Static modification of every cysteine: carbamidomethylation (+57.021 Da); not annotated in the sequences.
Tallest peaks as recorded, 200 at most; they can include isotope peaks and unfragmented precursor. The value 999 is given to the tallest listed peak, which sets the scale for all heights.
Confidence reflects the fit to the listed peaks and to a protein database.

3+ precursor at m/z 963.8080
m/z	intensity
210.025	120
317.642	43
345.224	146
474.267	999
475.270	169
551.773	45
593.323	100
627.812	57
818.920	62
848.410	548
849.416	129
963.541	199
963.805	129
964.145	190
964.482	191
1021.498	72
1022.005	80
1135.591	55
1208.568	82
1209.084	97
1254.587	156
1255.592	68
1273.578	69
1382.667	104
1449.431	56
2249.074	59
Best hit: RQSAQGASPLRPEEGAPPPDATSDERGL - tentative
Identified fragments: 474.267 [y4], 848.410 [y8], 964.482 [precursor 3+ 2nd isotope], 964.145 [precursor 3+ isotope], 475.270 [y4 isotope], 1254.587 [y12], 345.224 [y3], 849.416 [y8 isotope], 963.805 [precursor 3+], 1382.667 [y14], 1208.568 [b24 2+], 1022.005 [b20 2+ isotope], 1021.498 [b20 2+], 1255.592 [y12 isotope], 627.812 [y12 2+], 1135.591 [b11-NH3]

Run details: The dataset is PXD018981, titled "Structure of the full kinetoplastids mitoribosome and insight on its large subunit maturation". Species listed for the study: Leishmania tarentolae and Trypanosoma cruzi cruzi. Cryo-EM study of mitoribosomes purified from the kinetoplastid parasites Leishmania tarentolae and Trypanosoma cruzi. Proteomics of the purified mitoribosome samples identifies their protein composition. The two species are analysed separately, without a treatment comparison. Digestion was done with trypsin. These are HCD spectra acquired on Q Exactive.